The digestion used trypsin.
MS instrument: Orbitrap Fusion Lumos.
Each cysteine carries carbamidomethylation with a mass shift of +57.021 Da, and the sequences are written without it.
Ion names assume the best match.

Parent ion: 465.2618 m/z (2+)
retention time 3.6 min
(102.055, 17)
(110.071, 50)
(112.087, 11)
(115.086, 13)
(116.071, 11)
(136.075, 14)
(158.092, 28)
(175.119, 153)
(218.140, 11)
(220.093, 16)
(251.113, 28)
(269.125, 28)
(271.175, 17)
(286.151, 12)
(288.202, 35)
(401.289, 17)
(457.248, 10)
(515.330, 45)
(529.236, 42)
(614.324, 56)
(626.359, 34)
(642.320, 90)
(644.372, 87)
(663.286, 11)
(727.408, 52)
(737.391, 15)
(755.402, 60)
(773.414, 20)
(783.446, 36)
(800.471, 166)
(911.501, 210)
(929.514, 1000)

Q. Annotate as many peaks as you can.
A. 175.119 -> y1+, 288.202 -> y2+, 401.289 -> y3+, 515.330 -> y4+, 644.372 -> y5+, 800.471 -> y6+, 286.151 -> b2+, 529.236 -> b4+, 642.320 -> b5+, 755.402 -> b6+, 158.092 -> y1-NH3+, 271.175 -> y2-NH3+, 626.359 -> y5-H2O+, 783.446 -> y6-NH3+, 269.125 -> b2-NH3+, 737.391 -> b6-H2O+, 102.055 -> a1+, 614.324 -> a5+, 727.408 -> a6+, 929.514 -> p+, 112.087 -> R-NH3 immonium

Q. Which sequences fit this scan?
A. {"ERENLLR": 0.90, "ERENILR": 0.10}